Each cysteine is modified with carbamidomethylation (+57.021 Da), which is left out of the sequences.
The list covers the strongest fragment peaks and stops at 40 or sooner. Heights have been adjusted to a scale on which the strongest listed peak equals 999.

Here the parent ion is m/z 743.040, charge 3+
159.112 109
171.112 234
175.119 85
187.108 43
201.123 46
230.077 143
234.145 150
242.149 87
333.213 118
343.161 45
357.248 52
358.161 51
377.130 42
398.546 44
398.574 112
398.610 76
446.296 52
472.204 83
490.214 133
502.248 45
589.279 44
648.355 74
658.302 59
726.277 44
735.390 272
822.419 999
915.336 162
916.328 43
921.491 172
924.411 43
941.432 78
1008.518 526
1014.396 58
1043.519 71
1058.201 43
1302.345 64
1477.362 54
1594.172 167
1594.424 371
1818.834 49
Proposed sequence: AVATEANNSTFLSVSSSDLVSK (0.90)
Bonds covered: 10 of 21
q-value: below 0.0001
Assignments:
822.419: y8
1008.518: y10
735.390: y7
171.112: b2
921.491: y9
234.145: y2
333.213: y3
159.112: int SV-28
242.149: b3
941.432: b10-18
648.355: y6
446.296: y4
201.123: int LS
187.108: int SV
377.130: int SSSD

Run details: The sample was obtained from Schistosoma mansoni. Recorded for this sample: material: esophageal fragment of adult worm; time: adult, 45 days after mouse infection. Protease used: trypsin. Instrument = Q Exactive HF.